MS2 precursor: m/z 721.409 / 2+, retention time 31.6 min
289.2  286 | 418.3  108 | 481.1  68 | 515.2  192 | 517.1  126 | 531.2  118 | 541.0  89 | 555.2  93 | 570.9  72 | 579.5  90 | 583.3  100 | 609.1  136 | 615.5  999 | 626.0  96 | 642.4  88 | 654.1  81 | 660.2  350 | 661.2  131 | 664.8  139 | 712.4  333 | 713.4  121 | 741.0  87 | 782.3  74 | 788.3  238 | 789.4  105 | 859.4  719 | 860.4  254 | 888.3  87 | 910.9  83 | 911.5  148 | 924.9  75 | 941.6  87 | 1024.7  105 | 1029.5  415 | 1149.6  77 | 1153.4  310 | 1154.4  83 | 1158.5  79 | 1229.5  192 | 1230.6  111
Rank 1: LVAEGIAKQ[Deamidated]LENR
Match confidence: 99%
Also possible: -
Modified residues: deamidation on Q9
Molecular formula: C62H108N18O21
Bonds covered: 10 of 12
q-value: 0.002
Species: Trichococcus patagoniensis
Precursor neutral mass: 1440.803 Da
Fragment matches: 289.2 -> y2 | 418.3 -> y3 | 531.2 -> y4 | 660.2 -> y5 | 788.3 -> y6 | 859.4 -> y7 | 1029.5 -> y9 | 515.2 -> y9^2 | 1158.5 -> y10 | 1229.5 -> y11 | 615.5 -> y11^2 | 664.8 -> y12^2 | 583.3 -> b6 | 654.1 -> b7 | 782.3 -> b8 | 911.5 -> b9 | 1024.7 -> b10 | 1153.4 -> b11 | 570.9 -> y10-H2O^2 | 712.4 -> prec-H2O^2 | 661.2 -> y5 isotope | 789.4 -> y6 isotope | 860.4 -> y7 isotope | 1154.4 -> b11 isotope | 1230.6 -> y11 isotope

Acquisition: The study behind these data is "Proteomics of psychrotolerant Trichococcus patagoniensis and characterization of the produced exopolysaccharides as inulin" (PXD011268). The sample material stems from Trichococcus patagoniensis. The sample: strain: DSM 18806T; material: cells; treatment: growth at 30 °C; extract: French press lysate, in-gel tryptic digest; fraction: gel slice c. Proteins were digested with trypsin. The fragmentation method was CID, and the measurements were made on LTQ Orbitrap. Fragments were measured at unit resolution, so match them within 0.5 m/z.